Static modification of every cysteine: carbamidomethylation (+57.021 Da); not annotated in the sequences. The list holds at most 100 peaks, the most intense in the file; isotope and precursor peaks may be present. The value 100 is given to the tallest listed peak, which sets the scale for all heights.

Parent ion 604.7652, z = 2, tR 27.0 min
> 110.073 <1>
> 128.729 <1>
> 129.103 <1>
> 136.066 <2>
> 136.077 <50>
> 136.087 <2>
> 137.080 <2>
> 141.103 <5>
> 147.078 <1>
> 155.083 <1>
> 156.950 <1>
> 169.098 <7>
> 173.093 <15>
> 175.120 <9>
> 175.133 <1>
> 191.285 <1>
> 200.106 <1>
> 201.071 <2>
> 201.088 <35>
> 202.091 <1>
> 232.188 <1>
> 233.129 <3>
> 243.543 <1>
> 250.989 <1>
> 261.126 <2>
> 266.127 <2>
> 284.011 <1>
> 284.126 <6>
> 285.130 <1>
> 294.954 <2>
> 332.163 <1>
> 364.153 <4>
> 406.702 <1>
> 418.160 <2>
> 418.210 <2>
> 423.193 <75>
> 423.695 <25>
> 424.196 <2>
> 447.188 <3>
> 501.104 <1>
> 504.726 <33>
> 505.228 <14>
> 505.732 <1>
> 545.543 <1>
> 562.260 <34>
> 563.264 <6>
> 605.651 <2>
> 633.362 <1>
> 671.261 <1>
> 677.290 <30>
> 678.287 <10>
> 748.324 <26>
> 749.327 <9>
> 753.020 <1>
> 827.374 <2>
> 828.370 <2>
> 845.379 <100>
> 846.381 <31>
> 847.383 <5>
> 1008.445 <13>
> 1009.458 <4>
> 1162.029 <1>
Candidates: {"AEYPAN(deam)GSGADR": 0.99}
Modifications: deamidation on N6; Elemental formula: C49H73N15O21; Monoisotopic mass: 1207.5105 Da; Protein match: Cytoplasmic protein NCK2 (NCK2, O43639); Protein's organism: Homo sapiens; Residues whose order the peaks leave open: A1-E2, G7-S8, G9-D11
What each peak is: 136.077 imm(Y) | 137.080 imm(Y) isotope | 141.103 internal PA-CO | 169.098 internal PA | 173.093 a2 | 175.120 y1 | 201.088 b2 | 202.091 b2 isotope | 233.129 internal YP-CO | 261.126 internal YP | 284.126 internal PAN(deam) | 285.130 internal PAN(deam) isotope | 332.163 internal YPA | 364.153 b3 | 418.210 y4 | 423.193 y9^2 | 423.695 y9^2 isotope | 424.196 y9^2 2nd isotope | 447.188 internal YPAN(deam) | 504.726 y10^2 | 505.228 y10^2 isotope | 505.732 y10^2 2nd isotope | 562.260 y6 | 563.264 y6 isotope | 677.290 y7 | 748.324 y8 | 749.327 y8 isotope | 827.374 y9-H2O | 828.370 y9-H2O isotope | 845.379 y9 | 846.381 y9 isotope | 847.383 y9 2nd isotope | 1008.445 y10 | 1009.458 y10 isotope

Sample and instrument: Sample source (organism): Homo sapiens. Fragmentation by HCD.